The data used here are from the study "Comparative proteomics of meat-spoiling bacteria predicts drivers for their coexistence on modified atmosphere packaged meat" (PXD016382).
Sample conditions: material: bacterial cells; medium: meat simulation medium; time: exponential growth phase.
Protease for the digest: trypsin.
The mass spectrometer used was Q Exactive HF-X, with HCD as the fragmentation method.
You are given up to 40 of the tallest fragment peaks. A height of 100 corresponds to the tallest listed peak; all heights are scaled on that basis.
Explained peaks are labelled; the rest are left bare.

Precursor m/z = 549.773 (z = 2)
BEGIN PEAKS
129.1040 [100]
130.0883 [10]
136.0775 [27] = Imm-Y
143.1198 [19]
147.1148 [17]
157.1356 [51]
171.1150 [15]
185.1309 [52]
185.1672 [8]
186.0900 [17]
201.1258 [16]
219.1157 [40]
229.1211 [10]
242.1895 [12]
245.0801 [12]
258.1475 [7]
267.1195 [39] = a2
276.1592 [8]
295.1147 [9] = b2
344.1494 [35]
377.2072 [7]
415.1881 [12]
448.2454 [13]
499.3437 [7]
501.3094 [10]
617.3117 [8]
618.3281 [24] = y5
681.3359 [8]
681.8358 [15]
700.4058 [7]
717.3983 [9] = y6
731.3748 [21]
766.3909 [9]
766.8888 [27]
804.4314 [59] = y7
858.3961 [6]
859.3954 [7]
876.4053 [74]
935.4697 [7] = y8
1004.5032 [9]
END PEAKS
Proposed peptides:
1) YMSVSEINR [99%]
Molecular formula: C46H75N13O16S
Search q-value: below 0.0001
Protein match: DNA topoisomerase 4 subunit A (parC, A0AB35FX52)
Protein positions: 720-728
Taxon: Leuconostoc gelidum
Precursor neutral mass: 1097.531 Da
Order not fixed by the main ion series: S5-R9
Apparently also in the isolation window: IAVEDLKPSEDATEK, 3+, precursor 548.96. Ions: y1 147.1148, b2 185.1309, y2 276.1592, y3 377.2072, y4 448.2454, y8 876.4053, y9 1004.5032